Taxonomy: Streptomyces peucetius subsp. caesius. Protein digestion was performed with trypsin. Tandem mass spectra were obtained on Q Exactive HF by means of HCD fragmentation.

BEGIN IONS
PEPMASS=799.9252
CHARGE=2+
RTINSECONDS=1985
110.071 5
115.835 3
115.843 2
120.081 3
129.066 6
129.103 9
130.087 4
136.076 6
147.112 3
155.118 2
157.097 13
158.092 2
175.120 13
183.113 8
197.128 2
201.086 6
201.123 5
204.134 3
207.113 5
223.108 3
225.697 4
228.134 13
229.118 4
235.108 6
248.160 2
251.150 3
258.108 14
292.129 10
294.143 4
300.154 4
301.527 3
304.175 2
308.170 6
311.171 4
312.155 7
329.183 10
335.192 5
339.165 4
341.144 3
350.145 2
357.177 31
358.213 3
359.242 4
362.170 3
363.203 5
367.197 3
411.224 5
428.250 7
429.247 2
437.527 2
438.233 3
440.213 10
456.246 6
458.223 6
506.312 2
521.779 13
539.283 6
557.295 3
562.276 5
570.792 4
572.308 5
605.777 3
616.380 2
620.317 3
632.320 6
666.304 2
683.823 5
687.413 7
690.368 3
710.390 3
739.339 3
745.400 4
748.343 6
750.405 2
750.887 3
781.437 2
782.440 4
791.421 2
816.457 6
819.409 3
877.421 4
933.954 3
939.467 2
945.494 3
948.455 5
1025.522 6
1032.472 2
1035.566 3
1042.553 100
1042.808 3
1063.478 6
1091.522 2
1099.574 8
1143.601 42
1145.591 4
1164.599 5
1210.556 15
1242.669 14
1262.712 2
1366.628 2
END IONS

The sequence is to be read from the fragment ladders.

Taking the precursor at m/z 799.9252 with its charge of 2+, we get a neutral mass of 1597.836 Da.

y series | from C-terminus | start H2O + H+ (19.018):
y1 175.120: +156.102 = R
y3 359.242: +184.122 = maybe A + L/I; order not shown
y5 616.380: +257.138 = maybe E + K, or R + T; order not shown
y6 687.413: +71.033 = A
y7 816.457: +129.044 = E
y8 945.494: +129.037 = E
y9 1042.553: +97.059 = P
y10 1143.601: +101.048 = T
y11 1242.669: +99.068 = V
Gap from the last y ion to MH+: 356.17 = a gap, left open

In the b series, reading runs from the N-terminus and begins at a proton (1.007):
b? 157.097: +156.090 = maybe R, or G + V; order not shown
b? 228.134: +71.037 = A
b? 357.177: +129.043 = E
b? 456.246: +99.069 = V
b? 557.295: +101.049 = T

So far the sequence reads <gap 156.090>AEVTPEEA<gap 257.138><gap 184.122>R, with masses in place of the unread parts.

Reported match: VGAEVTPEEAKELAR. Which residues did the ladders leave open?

156.090 Da is VG, whose residues add up to 156.090.
257.138 Da is KE, whose residues add up to 257.138.
184.122 Da is LA, whose residues add up to 184.121.
Total: 1597.831 Da calculated, 1597.836 Da from the precursor.

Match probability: 99%
Fragment ions: 175.120 y1 +R; 359.242 y3 +LA; 616.380 y5 +KE; 687.413 y6 +A; 816.457 y7 +E; 945.494 y8 +E; 1042.553 y9 +P; 521.779 y9^2; 1143.601 y10 +T; 572.308 y10^2; 1242.669 y11 +V; 157.097 b2 +VG; 228.134 b3 +A; 357.177 b4 +E; 456.246 b5 +V; 557.295 b6 +T; 158.092 y1-17; 1025.522 y9-17; 339.165 b4-18; 438.233 b5-18; 539.283 b6-18; 129.103 a2; 329.183 a4; 428.250 a5; 129.066 internal GA; 183.113 internal VT-18; 201.086 internal AE; 201.123 internal VT; 229.118 internal EV; 258.108 internal GAE; 300.154 internal AEV; 458.223 internal EEAK
Probably mixed in: AYGVFDEEKGC[Carbamidomethyl]AVR [z=2] - 235.108 b2; 292.129 b3; 562.276 y5; 690.368 y6; 819.409 y7; 948.455 y8; 1063.478 y9; 1210.556 y10